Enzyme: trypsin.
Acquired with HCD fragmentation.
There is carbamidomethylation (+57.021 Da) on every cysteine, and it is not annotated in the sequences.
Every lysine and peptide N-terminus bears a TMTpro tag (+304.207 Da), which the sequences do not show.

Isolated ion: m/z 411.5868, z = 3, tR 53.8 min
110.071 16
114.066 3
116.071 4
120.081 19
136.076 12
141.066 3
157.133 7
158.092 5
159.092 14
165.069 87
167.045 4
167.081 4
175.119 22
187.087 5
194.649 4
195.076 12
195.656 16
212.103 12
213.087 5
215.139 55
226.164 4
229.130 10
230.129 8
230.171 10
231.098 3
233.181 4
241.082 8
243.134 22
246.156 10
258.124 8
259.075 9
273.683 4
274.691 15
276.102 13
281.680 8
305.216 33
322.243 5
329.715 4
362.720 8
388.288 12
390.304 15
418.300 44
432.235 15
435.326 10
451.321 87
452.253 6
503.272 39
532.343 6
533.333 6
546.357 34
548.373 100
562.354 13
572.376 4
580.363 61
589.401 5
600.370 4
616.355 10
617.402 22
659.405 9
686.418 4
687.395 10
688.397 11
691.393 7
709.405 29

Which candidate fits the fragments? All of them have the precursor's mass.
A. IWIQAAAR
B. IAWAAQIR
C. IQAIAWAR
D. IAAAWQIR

Answer: C
Matched b and y ions: 3 for A, 2 for B, 9 for C and 2 for D.

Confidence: 99%
Peak labels:
158.092	y1-NH3
159.092	immonium W
175.119	y1
229.130	y2-NH3
246.156	y2
305.216	whole tag
390.304	a1
418.300	b1
432.235	y3
503.272	y4
546.357	b2
589.401	a3
600.370	b3-NH3
616.355	y5
617.402	b3
687.395	y6